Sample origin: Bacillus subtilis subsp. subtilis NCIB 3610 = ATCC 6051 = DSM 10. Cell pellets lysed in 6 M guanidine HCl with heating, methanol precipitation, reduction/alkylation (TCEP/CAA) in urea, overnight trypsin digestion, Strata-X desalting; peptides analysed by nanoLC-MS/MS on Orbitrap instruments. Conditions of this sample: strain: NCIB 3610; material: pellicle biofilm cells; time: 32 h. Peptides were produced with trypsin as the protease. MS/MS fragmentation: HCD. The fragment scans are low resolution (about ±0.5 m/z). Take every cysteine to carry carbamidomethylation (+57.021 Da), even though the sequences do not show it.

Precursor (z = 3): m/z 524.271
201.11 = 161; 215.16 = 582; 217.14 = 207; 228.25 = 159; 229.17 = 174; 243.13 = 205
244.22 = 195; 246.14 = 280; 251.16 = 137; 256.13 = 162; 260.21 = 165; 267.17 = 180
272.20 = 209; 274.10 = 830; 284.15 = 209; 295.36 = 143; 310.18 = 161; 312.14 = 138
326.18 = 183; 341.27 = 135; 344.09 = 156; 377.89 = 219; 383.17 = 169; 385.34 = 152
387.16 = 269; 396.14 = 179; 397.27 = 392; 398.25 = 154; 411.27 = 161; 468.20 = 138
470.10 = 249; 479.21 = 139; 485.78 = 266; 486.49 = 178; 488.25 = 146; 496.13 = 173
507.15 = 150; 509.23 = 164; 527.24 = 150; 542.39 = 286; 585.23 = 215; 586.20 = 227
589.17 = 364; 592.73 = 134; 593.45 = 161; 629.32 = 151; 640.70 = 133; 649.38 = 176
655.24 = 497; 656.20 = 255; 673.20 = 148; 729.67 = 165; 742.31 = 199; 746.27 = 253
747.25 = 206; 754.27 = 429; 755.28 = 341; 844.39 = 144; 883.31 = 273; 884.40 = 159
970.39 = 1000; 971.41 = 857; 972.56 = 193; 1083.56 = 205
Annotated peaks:
243.13	y2-NH3
246.14	a3
260.21	y2
274.10	b3
377.89	y6++
387.16	b4
397.27	y3
485.78	y8++
488.25	b5
509.23	y4-NH3
542.39	y9++
592.73	y10++
649.38	y11++
655.24	y5
742.31	y13++
754.27	y6
883.31	y7
884.40	y7 13C
970.39	y8
1083.56	y9
Peptide: SGELTISEVEEHLK [99%]
Modifications: none
Theoretical neutral mass: 1569.7886 Da
Intensity explained: 41%
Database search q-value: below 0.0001
From protein: Polyketide synthase N (pksN, U5U9S8)
Protein positions: 12-25
Neutral mass: 1569.791 Da